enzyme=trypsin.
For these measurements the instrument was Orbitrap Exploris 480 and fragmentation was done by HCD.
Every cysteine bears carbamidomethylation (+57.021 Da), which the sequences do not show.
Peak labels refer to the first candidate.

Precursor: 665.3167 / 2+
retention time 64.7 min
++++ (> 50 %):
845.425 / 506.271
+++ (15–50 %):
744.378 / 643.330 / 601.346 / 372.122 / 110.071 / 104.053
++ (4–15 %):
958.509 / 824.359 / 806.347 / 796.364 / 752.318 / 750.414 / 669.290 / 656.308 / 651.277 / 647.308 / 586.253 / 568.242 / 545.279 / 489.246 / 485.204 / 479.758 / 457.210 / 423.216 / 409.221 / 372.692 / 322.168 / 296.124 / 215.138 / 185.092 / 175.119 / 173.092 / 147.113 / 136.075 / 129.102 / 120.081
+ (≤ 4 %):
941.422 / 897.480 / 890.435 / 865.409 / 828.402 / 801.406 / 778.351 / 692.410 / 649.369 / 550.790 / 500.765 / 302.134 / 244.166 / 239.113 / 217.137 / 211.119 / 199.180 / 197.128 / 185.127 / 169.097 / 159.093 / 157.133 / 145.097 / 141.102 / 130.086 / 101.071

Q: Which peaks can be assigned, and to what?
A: y1 175.12 | y3 409.22 | y4 506.27 | y5 643.33 | y5 2+ 322.17 | y6 744.38 | y6 2+ 372.69 | y7 845.43 | y7 2+ 423.22 | y8 958.51 | y8 2+ 479.76 | y9 2+ 545.28 | b3 372.12 | b4 485.20 | b5 586.25 | b7 824.36 | y4-NH3 489.25 | y7-NH3 828.40 | b5-H2O 568.24 | b6-H2O 669.29 | b7-H2O 806.35 | a4 457.21 | a7 796.36 | prec-H2O 2+ 656.31 | internal PS 185.09 | internal LT-H2O 197.13 | internal TH-CO 211.12 | internal LT 215.14 | internal TH 239.11 | immonium Q 101.07 | immonium M 104.05 | immonium H 110.07 | immonium F 120.08

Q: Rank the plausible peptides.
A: [Gln->pyro-Glu]-QEMLTTHPSFR
Conf.: secure, 99%
Competing matches: n/a

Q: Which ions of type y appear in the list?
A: y1, y3, y4, y5, y6, y7, y8 and y9.